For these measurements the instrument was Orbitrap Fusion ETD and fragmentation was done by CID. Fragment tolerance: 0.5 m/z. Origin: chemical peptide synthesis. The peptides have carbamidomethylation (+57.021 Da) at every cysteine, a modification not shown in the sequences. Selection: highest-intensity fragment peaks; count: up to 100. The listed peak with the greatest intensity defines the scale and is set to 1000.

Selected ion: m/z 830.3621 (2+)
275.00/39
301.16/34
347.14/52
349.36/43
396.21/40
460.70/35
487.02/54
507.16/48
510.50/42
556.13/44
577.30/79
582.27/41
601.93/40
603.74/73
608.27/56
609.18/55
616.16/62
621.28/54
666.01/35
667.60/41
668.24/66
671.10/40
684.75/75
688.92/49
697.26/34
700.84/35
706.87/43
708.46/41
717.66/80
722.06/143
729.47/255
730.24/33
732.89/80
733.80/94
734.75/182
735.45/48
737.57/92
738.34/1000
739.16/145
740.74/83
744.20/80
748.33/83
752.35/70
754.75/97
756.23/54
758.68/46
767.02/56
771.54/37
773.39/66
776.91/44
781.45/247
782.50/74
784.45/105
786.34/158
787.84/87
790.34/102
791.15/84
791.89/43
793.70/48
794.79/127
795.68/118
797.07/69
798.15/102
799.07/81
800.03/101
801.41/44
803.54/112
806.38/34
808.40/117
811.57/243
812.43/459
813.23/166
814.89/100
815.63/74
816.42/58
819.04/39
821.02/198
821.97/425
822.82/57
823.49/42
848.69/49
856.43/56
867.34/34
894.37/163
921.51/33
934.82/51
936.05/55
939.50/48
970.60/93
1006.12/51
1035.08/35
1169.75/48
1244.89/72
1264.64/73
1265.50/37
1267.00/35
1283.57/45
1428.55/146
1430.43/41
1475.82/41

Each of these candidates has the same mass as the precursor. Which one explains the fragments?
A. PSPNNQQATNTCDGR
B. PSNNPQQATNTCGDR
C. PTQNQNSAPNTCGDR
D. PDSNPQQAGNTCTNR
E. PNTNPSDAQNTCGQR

A
For the b and y ions, the match counts are 13 for A, 10 for B, 7 for C, 3 for D and 5 for E.

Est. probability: 99%
Peaks accounted for: 738.34 -> y13^2+, 729.47 -> y13-H2O^2+, 894.37 -> y8, 1428.55 -> b13, 722.06 -> y6, 748.33 -> b7-H2O, 1264.64 -> y11, 608.27 -> y5, 621.28 -> b6-NH3, 347.14 -> y3, 507.16 -> y4, 396.21 -> b4, 1265.50 -> y11 iso1, 806.38 -> y7-NH3, 921.51 -> b9-NH3